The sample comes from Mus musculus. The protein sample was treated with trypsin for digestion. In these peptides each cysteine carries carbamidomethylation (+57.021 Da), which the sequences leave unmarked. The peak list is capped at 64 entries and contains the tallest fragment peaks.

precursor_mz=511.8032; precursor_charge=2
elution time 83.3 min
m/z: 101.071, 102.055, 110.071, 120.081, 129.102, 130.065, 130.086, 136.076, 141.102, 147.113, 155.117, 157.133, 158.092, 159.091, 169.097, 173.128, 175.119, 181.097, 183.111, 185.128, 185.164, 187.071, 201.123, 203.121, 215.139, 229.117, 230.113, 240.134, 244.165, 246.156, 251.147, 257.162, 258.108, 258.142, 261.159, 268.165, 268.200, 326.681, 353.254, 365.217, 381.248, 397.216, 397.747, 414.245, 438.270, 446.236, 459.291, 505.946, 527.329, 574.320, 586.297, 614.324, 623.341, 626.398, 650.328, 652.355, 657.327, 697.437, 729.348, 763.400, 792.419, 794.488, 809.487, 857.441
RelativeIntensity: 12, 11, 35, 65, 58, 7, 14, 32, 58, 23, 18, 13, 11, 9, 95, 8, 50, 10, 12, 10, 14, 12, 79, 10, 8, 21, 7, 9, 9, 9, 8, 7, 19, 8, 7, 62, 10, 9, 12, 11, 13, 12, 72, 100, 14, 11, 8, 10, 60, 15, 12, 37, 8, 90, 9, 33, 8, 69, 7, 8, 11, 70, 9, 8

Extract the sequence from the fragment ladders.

The neutral mass of the precursor (m/z 511.8032, 2+) is 1021.592 Da.

Starting from water plus a proton (19.018), the y series reads from the C-terminus:
y1 175.119: +156.101 = R
y2 246.156: +71.037 = A
y4 414.245: +168.089 = a mass that would fit A + P
y5 527.329: +113.084 = L/I
y6 626.398: +99.069 = V
y7 697.437: +71.039 = A
y8 794.488: +97.051 = P
Gap between the last y ion and the whole peptide (MH+): 228.11 = a mass that would fit D + L/I, or E + V, or M + P

What the steps support is <gap 228.11>PAVL<gap 168.089>AR; they leave the rest open. L = Leu or Ile.

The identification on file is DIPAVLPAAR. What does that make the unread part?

DI weighs 228.111, for the gap of 228.11.
PA weighs 168.090, for the gap of 168.089.
The peptide's calculated mass is 1021.592 Da.

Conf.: 99%
Fragment annotation:
141.102: internal-PA-CO
158.092: y1-NH3
169.097: internal-PA
175.119: y1
201.123: a2
229.117: b2
240.134: internal-PAA
246.156: y2
268.165: internal-PAV
381.248: internal-IPAV
397.747: y8++
414.245: y4
527.329: y5
626.398: y6
697.437: y7
794.488: y8
Looks chimeric with: LDFSITKDPAAEAR [z=3] - y4 446.236, y6 614.324, y7 729.348, y8 857.441